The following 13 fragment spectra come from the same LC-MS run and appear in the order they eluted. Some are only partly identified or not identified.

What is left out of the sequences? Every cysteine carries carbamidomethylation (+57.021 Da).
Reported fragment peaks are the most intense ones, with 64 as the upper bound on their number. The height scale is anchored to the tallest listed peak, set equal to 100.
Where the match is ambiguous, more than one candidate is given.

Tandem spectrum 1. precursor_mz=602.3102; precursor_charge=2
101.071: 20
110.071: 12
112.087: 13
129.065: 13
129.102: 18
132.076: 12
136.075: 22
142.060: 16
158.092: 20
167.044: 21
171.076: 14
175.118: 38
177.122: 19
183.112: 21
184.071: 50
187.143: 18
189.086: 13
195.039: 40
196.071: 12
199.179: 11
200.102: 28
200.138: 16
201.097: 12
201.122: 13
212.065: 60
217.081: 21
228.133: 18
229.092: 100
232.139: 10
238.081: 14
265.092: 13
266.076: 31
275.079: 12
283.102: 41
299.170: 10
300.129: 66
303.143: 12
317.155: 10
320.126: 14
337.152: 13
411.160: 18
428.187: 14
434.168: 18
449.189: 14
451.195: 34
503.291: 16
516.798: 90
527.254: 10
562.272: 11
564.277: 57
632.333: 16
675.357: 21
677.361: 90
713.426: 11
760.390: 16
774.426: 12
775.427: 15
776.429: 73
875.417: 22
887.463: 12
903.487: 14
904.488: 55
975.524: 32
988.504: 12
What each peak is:
imm. Q	101.071
imm. R-NH3	112.087
y1-NH3	158.092
y1	175.118
a2	201.097
b2-NH3	212.065
b2	229.092
b3-NH3	283.102
internal AQV	299.170
b3	300.129
b4-NH3	411.160
b4	428.187
y3	449.189
b5	527.254
y4	562.272
y5	675.357
y6	774.426
y6 13C	775.427
y6 13C2	776.429
Putative peptide: NNAQVLINCR as its M+2 isotope
Assignment confidence: very strong
Modified residues: only the fixed ones
Bond coverage: 7 of 9
Protein: Small nuclear ribonucleoprotein Sm D2 (bma-snr-4, A0A0H5SL87)
Residues the ladder does not order: N8-C9

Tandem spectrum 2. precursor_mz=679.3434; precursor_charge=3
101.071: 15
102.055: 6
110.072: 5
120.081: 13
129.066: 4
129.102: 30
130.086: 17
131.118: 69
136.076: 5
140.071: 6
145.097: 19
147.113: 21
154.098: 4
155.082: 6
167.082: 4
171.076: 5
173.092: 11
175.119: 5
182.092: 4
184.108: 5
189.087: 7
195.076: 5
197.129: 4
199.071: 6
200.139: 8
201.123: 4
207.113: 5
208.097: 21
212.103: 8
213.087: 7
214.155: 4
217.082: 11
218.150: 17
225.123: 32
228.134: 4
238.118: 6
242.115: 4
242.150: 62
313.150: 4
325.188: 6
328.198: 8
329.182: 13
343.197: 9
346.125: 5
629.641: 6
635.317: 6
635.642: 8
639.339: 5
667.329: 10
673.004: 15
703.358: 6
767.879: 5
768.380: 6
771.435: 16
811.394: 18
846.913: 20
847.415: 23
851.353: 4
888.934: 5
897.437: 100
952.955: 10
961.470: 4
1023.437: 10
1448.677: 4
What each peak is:
imm. Q	101.071
imm. E	102.055
imm. F	120.081
y1-H2O	129.102
y1-NH3	130.086
internal TA-CO	145.097
y1	147.113
internal TA-H2O	155.082
internal TA	173.092
internal SE-CO	189.087
internal SE-H2O	199.071
y2-H2O	200.139
y2-NH3	201.123
internal DP	213.087
a2	214.155
internal SE	217.082
y2	218.150
b2-NH3	225.123
internal NL	228.134
b2	242.150
internal PTN	313.150
b3-H2O	325.188
y3-H2O	328.198
y3-NH3	329.182
b3	343.197
internal SEE	346.125
parent-H2O+++	673.004
y12++	703.358
y13++	767.879
y13++ 13C	768.380
y7	771.435
y14++	811.394
y15++	846.913
y15++ 13C	847.415
y16++	897.437
y17-NH3++	952.955
y17++	961.470
Putative peptide: LQTASEESFRDPTNLQAK as its M+1 isotope
Assignment confidence: very strong
Modified residues: none
Bond coverage: 9 of 17
Protein: BMA-SPC-1 (Bma-spc-1, A0A0H5S2L4)
Residues the ladder does not order: E7-D11, P12-Q16

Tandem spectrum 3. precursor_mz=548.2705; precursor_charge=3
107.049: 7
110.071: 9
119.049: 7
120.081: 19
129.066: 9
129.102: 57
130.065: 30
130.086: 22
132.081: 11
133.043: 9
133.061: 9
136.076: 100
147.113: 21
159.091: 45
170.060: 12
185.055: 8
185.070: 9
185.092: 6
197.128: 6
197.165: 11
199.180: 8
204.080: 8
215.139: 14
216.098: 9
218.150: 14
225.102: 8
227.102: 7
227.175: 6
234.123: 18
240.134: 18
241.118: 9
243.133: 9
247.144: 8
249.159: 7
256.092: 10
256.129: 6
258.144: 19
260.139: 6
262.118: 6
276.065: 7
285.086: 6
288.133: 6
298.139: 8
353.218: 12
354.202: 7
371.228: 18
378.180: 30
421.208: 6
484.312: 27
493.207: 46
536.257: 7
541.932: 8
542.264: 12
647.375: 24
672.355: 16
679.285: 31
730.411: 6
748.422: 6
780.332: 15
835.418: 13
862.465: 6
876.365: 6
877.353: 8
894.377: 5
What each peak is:
y1-H2O	129.102
y1-NH3	130.086
imm. C(cam)	133.043
imm. Y	136.076
y1	147.113
imm. W	159.091
internal IL-CO	199.180
internal EI-CO	215.139
internal TN	216.098
y2	218.150
internal IL	227.175
b2-H2O	240.134
b2-NH3	241.118
internal EI	243.133
b2	258.144
internal TW-CO	260.139
internal DC	276.065
internal TW	288.133
b3-H2O	353.218
b3-NH3	354.202
b3	371.228
y3	378.180
b4	484.312
y4	493.207
parent-H2O+++	541.932
parent-NH3+++	542.264
b5	647.375
y5	679.285
b6-H2O	730.411
b6	748.422
y6	780.332
b7	862.465
y7-H2O	876.365
y7-NH3	877.353
y7	894.377
Putative peptide: KEILYTNTWDCAK as its M+1 isotope
Assignment confidence: very strong
Modified residues: only the fixed ones
Bond coverage: 11 of 12
Protein: ADP/ATP translocase (Bm5459, A0A0I9N461)
Residues the ladder does not order: K1-E2

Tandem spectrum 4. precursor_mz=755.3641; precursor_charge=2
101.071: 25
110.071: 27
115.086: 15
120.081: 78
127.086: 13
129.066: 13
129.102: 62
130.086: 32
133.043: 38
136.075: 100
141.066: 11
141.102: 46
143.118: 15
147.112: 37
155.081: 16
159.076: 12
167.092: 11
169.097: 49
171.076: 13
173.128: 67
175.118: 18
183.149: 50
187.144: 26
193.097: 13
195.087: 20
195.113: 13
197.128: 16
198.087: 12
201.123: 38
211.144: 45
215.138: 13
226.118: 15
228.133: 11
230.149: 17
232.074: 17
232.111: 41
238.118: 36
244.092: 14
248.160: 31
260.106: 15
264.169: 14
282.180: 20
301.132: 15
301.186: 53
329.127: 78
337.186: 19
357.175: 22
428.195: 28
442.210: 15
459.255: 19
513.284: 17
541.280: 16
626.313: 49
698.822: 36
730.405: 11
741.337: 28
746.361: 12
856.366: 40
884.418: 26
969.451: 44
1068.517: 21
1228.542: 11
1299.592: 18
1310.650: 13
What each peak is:
y1-H2O	129.102
y1-NH3	130.086
imm. C(cam)	133.043
imm. Y	136.075
y1	147.112
a2	183.149
b2	211.144
y2-H2O	230.149
y2	248.160
b3-H2O	264.169
b3	282.180
internal PAC	329.127
internal PACV	428.195
b4	442.210
a5	513.284
b5	541.280
y6	626.313
y13++	698.822
y7	741.337
parent-H2O++	746.361
y8	856.366
b8	884.418
y9	969.451
y10	1068.517
y11	1228.542
y12	1299.592
Putative peptide: LPACVIDN(deam)GTGYTK
Assignment confidence: very strong
Modified residues: deamidation on N8
Precursor mass error: -2.9 ppm
Bond coverage: 10 of 13
Residues the ladder does not order: G9-Y12

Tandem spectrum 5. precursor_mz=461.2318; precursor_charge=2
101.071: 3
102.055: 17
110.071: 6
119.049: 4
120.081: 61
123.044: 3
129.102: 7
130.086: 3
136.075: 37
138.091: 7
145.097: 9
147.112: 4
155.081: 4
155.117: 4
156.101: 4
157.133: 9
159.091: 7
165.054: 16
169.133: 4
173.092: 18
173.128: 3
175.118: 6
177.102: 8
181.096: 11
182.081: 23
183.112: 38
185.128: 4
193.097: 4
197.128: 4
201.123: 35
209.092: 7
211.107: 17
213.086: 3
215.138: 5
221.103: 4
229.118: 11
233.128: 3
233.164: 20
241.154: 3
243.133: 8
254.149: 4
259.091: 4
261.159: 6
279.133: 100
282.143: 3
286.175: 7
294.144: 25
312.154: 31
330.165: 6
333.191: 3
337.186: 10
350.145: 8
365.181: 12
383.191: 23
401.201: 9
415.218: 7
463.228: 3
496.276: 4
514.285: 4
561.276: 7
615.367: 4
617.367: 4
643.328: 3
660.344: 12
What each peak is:
a1	102.055
imm. Y	136.075
internal TA-CO	145.097
internal TA-H2O	155.081
internal AI-CO	157.133
internal TA	173.092
y1	182.081
internal AI	185.128
a2	201.123
b2-H2O	211.107
internal IE-CO	215.138
b2	229.118
internal IE	243.133
y2	279.133
internal TAI	286.175
b3-H2O	312.154
b3	330.165
b4-H2O	383.191
b4	401.201
internal TAIE	415.218
b5-H2O	496.276
b5	514.285
b6	643.328
Putative peptide: EVTAIEPY
Assignment confidence: very strong
Modified residues: none
Precursor mass error: -0.1 ppm
Bond coverage: 6 of 7
Protein: Bm5638 (Bm5638, A0A0J9XNP2)
Cleavage: one end was not made by the enzyme
Residues the ladder does not order: E1-V2

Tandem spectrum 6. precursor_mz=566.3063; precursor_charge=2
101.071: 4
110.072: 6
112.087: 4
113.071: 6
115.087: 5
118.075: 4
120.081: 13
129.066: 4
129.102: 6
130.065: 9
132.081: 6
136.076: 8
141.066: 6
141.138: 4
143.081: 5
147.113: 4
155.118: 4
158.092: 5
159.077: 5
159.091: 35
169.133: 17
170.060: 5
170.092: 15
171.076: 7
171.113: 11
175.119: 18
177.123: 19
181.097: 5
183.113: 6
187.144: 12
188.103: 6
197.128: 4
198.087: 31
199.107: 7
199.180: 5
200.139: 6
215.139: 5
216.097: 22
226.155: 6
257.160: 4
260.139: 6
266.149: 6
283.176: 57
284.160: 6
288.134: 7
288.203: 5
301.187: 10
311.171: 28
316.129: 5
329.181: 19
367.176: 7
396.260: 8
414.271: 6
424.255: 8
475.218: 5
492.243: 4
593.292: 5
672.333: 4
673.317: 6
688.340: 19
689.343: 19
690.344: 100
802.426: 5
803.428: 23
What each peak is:
imm. R-NH3	112.087
y1-NH3	158.092
imm. W	159.091
y1	175.119
a3	188.103
b3-H2O	198.087
b3	216.097
a4	301.187
b4-H2O	311.171
b4	329.181
b5-H2O	424.255
y5	688.340
y5 13C	689.343
y5 13C2	690.344
Putative peptide: GGTIIPTWER as its M+2 isotope
Assignment confidence: moderate

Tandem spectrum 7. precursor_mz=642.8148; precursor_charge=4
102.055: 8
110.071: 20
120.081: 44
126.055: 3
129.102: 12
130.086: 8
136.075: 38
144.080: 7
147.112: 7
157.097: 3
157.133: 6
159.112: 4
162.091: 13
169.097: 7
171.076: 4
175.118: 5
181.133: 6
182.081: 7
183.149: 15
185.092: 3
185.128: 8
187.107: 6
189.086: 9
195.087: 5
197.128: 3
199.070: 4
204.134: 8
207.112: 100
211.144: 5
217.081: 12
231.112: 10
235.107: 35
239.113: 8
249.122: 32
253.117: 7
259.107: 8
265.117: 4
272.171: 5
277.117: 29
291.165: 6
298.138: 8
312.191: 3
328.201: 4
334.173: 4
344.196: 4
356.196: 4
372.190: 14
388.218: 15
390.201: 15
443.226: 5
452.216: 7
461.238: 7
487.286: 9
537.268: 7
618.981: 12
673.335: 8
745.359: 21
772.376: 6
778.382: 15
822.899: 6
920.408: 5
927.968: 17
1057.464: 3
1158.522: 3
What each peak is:
imm. E	102.055
imm. H	110.071
imm. F	120.081
y1-H2O	129.102
y1-NH3	130.086
imm. Y	136.075
y1	147.112
internal PS-CO	157.097
internal PI-CO	183.149
internal PS	185.092
y2-NH3	187.107
internal SE-CO	189.086
internal VP	197.128
internal SE-H2O	199.070
y2	204.134
a2	207.112
internal PI	211.144
internal SE	217.081
internal FT-H2O	231.112
b2	235.107
internal TH	239.113
internal FT	249.122
y3	291.165
internal PIT	312.191
b3	334.173
y4	388.218
y5	487.286
y17+++	618.981
y18+++	673.335
y20+++	745.359
y14++	772.376
y21+++	778.382
y15++	822.899
y17++	927.968
Putative peptide: SFVSEYPITHSSFTRPEDVPSGK as its M+1 isotope
Assignment confidence: very strong
Modified residues: none
Bond coverage: 11 of 22
Protein: Bm5116 (Bm1_29220, A0A0K0JHL4)
Residues the ladder does not order: S1-F2, S4-E5, P7-I8, H10-D18

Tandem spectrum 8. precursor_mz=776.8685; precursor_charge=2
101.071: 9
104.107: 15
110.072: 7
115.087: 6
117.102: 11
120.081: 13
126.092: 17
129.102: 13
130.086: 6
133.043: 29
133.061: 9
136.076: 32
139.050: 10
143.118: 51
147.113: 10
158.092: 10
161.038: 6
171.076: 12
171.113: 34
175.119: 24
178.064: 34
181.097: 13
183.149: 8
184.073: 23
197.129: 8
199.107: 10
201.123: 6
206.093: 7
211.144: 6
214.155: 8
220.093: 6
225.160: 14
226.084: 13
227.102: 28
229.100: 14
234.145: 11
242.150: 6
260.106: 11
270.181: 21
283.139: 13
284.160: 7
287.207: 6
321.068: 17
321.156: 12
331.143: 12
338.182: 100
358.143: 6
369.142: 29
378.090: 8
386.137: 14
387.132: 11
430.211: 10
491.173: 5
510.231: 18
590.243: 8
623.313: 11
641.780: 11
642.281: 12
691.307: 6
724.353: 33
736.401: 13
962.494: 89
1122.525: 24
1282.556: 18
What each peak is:
imm. C(cam)	133.043
imm. Y	136.076
a2	143.118
y1-NH3	158.092
b2	171.113
y1	175.119
internal PE-CO	199.107
internal PE	227.102
internal VC	260.106
b3	270.181
internal CC	321.068
y2-NH3	321.156
y2	338.182
internal CPE	387.132
b4	430.211
y4	510.231
b5	590.243
y5	623.313
y10++	641.780
y10++ 13C	642.281
y6	736.401
y8	962.494
y9	1122.525
y10	1282.556
Putative peptide: GLVCCPELLGDYR as its M+1 isotope
Assignment confidence: very strong
Modified residues: only the fixed ones
Bond coverage: 9 of 12
Protein: Glutamate--cysteine ligase (bma-gcs-1, A0A158T1F1)
Residues the ladder does not order: G1-L2, P6-E7, G10-D11

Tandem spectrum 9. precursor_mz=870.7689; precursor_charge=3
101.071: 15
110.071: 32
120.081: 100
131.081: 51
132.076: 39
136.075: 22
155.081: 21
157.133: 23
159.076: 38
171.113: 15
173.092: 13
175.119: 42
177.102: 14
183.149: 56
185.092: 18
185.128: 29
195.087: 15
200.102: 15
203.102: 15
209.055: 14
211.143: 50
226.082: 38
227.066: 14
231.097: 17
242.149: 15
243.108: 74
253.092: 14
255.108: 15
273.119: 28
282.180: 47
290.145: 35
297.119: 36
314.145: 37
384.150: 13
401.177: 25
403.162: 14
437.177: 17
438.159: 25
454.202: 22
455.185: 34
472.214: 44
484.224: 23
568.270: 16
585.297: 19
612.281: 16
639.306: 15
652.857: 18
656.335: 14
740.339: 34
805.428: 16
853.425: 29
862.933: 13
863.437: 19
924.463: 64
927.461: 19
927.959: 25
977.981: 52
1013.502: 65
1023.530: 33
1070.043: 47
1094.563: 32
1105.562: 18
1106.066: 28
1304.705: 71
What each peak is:
imm. Q	101.071
imm. H	110.071
imm. F	120.081
a2	131.081
internal AT-H2O	155.081
internal AL-CO	157.133
b2	159.076
internal AV	171.113
internal AT	173.092
y1	175.119
internal PL-CO	183.149
internal AL	185.128
internal GH	195.087
internal QA	200.102
internal TE-CO	203.102
internal PL	211.143
internal TE	231.097
internal LQ	242.149
internal NQ	243.108
internal HD	253.092
b3-H2O	255.108
b3	273.119
internal PLA	282.180
y2	290.145
internal ANQ	314.145
b4-NH3	384.150
b4	401.177
b5-H2O	454.202
b5-NH3	455.185
b5	472.214
y4	484.224
b6-NH3	568.270
b6	585.297
y5	612.281
b7-NH3	639.306
y12++	652.857
b7	656.335
y6	740.339
y15++	805.428
y7	853.425
y16++	862.933
y16++ 13C	863.437
y8	924.463
y17++	927.461
y17++ 13C	927.959
y18++	977.981
y19++	1013.502
y9	1023.530
y20++	1070.043
y10	1094.563
y21++	1105.562
y21++ 13C	1106.066
y12	1304.705
Putative peptide: SANQALATEDGFTPLAVALQQGHDR
Assignment confidence: very strong
Modified residues: none
Precursor mass error: +0.6 ppm
Bond coverage: 19 of 24
Cleavage: one end was not made by the enzyme
Residues the ladder does not order: S1-A2, G11-T13, P14-L15, G22-H23

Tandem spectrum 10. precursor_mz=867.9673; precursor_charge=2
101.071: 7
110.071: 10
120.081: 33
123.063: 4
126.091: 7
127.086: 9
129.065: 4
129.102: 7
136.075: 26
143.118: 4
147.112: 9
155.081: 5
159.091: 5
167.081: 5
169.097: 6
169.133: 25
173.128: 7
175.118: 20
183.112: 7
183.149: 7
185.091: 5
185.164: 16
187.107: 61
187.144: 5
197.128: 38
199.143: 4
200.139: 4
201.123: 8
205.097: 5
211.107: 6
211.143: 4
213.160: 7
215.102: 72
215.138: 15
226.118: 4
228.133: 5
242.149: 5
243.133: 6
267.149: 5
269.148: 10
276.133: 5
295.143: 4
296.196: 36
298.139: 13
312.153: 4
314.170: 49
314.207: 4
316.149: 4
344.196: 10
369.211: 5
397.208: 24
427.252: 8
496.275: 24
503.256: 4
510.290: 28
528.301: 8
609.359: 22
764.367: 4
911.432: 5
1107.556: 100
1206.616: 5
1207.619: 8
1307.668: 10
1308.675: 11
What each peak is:
imm. Q	101.071
imm. F	120.081
internal VP-CO	169.133
internal TV-CO	173.128
y1	175.118
internal TV-H2O	183.112
internal VI-CO	185.164
a2	187.107
internal IT-CO	187.144
internal VP	197.128
internal VV	199.143
internal TV	201.123
internal VI	213.160
b2	215.102
internal IT	215.138
internal FF-CO	267.149
internal FF	295.143
internal VPV	296.196
b3	314.170
internal VIT	314.207
internal PVF	344.196
b4	427.252
y4	503.256
b5-H2O	510.290
b5	528.301
b6-H2O	609.359
y6	764.367
y7	911.432
y9	1107.556
y10	1206.616
y10 13C	1207.619
y11	1307.668
y11 13C	1308.675
Putative peptide: DVVITVPVFFNQAER as its M+1 isotope
Assignment confidence: very strong
Modified residues: none
Bond coverage: 9 of 14
Protein: Hypoxia up-regulated protein 1 (Bm5992, A0A0H5SB56)
Residues the ladder does not order: D1-V2, P7-V8, F10-N11, Q12-E14

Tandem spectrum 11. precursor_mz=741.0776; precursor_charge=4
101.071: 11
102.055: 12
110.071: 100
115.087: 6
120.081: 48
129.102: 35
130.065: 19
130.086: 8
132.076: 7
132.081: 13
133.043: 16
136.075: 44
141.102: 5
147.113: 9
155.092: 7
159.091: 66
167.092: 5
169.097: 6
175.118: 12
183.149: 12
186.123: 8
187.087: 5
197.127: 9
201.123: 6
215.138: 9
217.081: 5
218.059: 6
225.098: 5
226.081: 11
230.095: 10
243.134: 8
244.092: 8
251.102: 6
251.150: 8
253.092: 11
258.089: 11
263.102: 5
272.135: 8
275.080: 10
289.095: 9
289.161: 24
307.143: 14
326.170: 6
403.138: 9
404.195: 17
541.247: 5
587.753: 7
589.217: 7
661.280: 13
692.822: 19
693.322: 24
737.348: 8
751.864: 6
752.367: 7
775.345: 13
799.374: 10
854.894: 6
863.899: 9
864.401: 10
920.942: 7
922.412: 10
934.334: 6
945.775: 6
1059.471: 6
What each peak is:
imm. Q	101.071
imm. E	102.055
imm. H	110.071
imm. F	120.081
imm. C(cam)	133.043
imm. W	159.091
y1	175.118
internal VP	197.127
internal LE-CO	215.138
internal SE	217.081
internal DH-CO	225.098
internal EN-H2O	226.081
internal LE	243.134
internal EN	244.092
internal DH	253.092
y2-NH3	272.135
b2	275.080
internal CQ	289.095
y2	289.161
internal PID	326.170
b3	403.138
y4	541.247
y9++	587.753
b4	589.217
y11++	692.822
y11++ 13C	693.322
y6	775.345
y13++	799.374
y14-H2O++	854.894
y14++	863.899
y14++ 13C	864.401
y7	922.412
b7	934.334
y8	1059.471
Putative peptide: NCQWSEEWLENVPIDHFSFHDNR as its M+2 isotope
Assignment confidence: very strong
Modified residues: only the fixed ones
Bond coverage: 14 of 22
Protein: BMA-PCP-5 (bma-pcp-5, A0A0K0JST5)
Residues the ladder does not order: N1-C2, S5-E7, W8-L9, N11-V12, P13-I14, S18-F19, H20-D21

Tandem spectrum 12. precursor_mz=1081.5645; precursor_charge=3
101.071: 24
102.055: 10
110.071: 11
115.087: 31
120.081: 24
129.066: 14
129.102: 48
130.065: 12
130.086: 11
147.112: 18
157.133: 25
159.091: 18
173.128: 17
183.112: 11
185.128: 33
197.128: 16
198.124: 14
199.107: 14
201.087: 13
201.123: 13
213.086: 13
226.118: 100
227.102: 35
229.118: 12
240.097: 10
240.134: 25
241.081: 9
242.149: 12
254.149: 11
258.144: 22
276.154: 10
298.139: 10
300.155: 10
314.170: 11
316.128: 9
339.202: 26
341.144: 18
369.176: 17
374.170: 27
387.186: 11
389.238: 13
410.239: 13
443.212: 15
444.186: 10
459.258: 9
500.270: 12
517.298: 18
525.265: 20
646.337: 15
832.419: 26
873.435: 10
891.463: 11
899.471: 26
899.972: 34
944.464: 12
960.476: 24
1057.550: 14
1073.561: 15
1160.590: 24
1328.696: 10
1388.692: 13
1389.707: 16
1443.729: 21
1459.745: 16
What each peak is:
imm. Q	101.071
imm. E	102.055
imm. F	120.081
y1-H2O	129.102
y1-NH3	130.086
y1	147.112
a2	157.133
imm. W	159.091
b2	185.128
y2-H2O	258.144
y2	276.154
internal IAD	300.155
b3	314.170
internal PQI	339.202
internal DPQ	341.144
internal EEK-H2O	369.176
internal PEF	374.170
internal EEK	387.186
y3	389.238
internal PQIA	410.239
b4	443.212
internal QWE	444.186
y4-NH3	500.270
y4	517.298
internal PQIAD	525.265
y5	646.337
y6	832.419
b16++	891.463
y15++	899.471
y15++ 13C	899.972
b8	944.464
y7	960.476
b9	1057.550
y8	1073.561
y9	1160.590
b12	1328.696
y11	1388.692
y11 13C	1389.707
b13	1443.729
y12	1459.745
Putative peptide: LAEEKPEFLGTIDPQIADLSIQWEQLEK as its M+2 isotope
Assignment confidence: very strong
Modified residues: none
Bond coverage: 18 of 27
Residues the ladder does not order: L1-A2, K5-F8, G10-I12, P14-I16, D18-L19

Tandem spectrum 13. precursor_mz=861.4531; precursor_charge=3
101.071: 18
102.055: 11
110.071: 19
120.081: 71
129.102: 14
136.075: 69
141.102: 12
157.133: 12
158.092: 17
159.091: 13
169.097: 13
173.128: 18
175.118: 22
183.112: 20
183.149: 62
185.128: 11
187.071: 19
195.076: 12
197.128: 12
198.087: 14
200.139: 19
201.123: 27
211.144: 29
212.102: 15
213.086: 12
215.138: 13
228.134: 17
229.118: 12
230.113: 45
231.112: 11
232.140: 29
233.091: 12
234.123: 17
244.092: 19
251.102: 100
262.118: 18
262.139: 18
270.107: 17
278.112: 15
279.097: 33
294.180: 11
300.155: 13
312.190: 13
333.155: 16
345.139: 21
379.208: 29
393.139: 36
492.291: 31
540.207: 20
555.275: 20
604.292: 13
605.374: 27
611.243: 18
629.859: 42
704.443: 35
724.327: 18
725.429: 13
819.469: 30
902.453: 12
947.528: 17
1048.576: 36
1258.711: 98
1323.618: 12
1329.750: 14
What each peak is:
imm. Q	101.071
imm. E	102.055
imm. F	120.081
imm. Y	136.075
internal AP-CO	141.102
internal AL-CO	157.133
y1-NH3	158.092
internal AP	169.097
y1	175.118
internal PL-CO	183.149
internal AL	185.128
internal GE	187.071
internal LT-H2O	197.128
internal PL	211.144
internal TQ-H2O	212.102
internal LT	215.138
internal TQ	230.113
y2	232.140
internal NF-CO	234.123
internal QD	244.092
a2	251.102
internal NF	262.118
internal YN	278.112
b2	279.097
internal PLT-H2O	294.180
internal LGE	300.155
internal PLT	312.190
internal NFA	333.155
internal TQD	345.139
y3	379.208
b3	393.139
y4	492.291
b4	540.207
internal PLTQD	555.275
y5	605.374
b5	611.243
y11++	629.859
y6	704.443
b6	724.327
y7	819.469
y8	947.528
y9	1048.576
y11	1258.711
b12	1323.618
y12	1329.750
Putative peptide: DYNFALGETQLAPLTQDVILFGR as its M+1 isotope
Assignment confidence: very strong
Modified residues: none
Bond coverage: 16 of 22
Residues the ladder does not order: D1-Y2, G7-L11, P13-L14

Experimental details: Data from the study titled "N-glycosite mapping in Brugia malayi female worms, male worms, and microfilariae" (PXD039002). The sample is from Brugia malayi. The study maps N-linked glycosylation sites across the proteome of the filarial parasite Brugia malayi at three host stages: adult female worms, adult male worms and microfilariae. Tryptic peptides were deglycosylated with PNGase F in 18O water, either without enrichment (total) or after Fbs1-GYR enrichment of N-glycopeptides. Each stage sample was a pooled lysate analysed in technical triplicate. Conditions of this sample: material: microfilariae; time: microfilariae; treatment: PNGase F deglycosylation in 18O water; extract: total tryptic peptides (no enrichment). The proteins were cleaved with trypsin. Tandem mass spectra were obtained on Q Exactive by means of HCD fragmentation.